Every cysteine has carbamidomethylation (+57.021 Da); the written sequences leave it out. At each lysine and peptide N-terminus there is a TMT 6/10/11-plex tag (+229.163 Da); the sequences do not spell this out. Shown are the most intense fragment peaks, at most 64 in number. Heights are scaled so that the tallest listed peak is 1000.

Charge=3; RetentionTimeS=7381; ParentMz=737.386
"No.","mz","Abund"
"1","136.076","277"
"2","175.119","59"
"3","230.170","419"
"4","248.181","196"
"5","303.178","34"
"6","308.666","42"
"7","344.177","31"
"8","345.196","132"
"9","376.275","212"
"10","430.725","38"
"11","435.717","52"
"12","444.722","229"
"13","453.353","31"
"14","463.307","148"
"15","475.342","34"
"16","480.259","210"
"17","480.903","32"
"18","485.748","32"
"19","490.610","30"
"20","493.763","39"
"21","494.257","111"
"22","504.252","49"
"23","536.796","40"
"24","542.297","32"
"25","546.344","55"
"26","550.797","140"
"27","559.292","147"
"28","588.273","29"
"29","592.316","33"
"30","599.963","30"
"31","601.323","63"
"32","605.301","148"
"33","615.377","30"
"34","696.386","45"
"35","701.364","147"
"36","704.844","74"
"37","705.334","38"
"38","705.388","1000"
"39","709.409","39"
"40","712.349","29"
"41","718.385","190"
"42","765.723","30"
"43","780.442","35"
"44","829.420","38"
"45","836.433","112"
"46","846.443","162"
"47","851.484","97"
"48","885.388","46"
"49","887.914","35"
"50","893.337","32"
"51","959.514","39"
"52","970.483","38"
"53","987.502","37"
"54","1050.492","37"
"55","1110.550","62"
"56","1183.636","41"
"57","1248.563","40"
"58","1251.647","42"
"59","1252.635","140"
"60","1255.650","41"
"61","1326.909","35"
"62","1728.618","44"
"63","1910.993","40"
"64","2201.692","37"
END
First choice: DRDANSVITYQLTGGNTR
Assignment confidence: high, 99%
Elemental formula: C89[13C]4H153N28[15N]O33 | Calculated monoisotopic mass: 2209.1290 Da | Intensity explained: 43% | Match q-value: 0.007 | From protein: Cadherin EGF LAG seven-pass G-type receptor 1 (CELSR1, Q9NYQ6) | Protein positions: 713-730 | Taxon: Homo sapiens | Neutral mass: 2209.136 Da
Interpreted peaks: 136.08 imm. Y | 175.12 y1 | 230.17 tag ion | 308.67 b3++ | 345.20 b1 | 435.72 b6-H2O++ | 444.72 b6++ | 485.75 b7-NH3++ | 494.26 b7++ | 504.25 y5 | 550.80 b8++ | 588.27 y6-NH3 | 592.32 b9-H2O++ | 601.32 b9++ | 605.30 y6 | 701.36 y7-NH3 | 718.39 y7 | 829.42 y8-NH3 | 846.44 y8 | 959.51 a7 | 970.48 b7-NH3 | 987.50 b7 | 1110.55 y10 | 1183.64 b9-H2O

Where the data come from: The sample under study is from Homo sapiens. The proteins had been digested by trypsin. These are HCD spectra acquired on Q Exactive.